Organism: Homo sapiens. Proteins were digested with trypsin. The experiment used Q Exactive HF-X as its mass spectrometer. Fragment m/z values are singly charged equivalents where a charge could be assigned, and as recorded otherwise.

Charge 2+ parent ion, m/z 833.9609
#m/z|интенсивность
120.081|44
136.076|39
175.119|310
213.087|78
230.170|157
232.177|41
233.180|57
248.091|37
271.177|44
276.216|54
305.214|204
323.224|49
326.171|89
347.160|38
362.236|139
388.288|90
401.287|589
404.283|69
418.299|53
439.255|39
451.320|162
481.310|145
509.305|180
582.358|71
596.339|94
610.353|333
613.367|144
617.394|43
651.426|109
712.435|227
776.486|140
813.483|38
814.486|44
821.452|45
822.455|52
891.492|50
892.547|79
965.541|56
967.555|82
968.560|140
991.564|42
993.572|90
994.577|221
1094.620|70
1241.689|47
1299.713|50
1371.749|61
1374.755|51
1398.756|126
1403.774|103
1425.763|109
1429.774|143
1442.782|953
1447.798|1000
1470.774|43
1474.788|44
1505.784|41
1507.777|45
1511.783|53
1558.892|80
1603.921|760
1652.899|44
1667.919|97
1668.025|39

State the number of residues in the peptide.
12 residues.

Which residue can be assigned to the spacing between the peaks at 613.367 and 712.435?
Measured gap 99.068 versus residue mass 99.068: a match to valine (V).

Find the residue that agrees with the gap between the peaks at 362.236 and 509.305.
Gap: 147.069 | Match: phenylalanine (F) | Residue mass: 147.068

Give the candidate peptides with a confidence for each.
[TMTpro]-GFTPM[Oxidation]TVPDLLR (0.99)

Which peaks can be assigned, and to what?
[(120.081, "imm F"), (175.119, "y1"), (271.177, "y2-NH3"), (305.214, "cleaved tag"), (326.171, "int PDL"), (362.236, "b1"), (401.287, "y3"), (439.255, "int PDLL"), (481.310, "a2"), (509.305, "b2"), (582.358, "a3"), (596.339, "y5-NH3"), (610.353, "b3"), (613.367, "y5"), (712.435, "y6"), (813.483, "y7"), (891.492, "b6-CH4SO"), (993.572, "y9-CH4SO"), (1094.620, "y10-CH4SO"), (1241.689, "y11-CH4SO"), (1474.788, "b11-H2O")]

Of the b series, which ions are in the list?
b1, b2 and b3.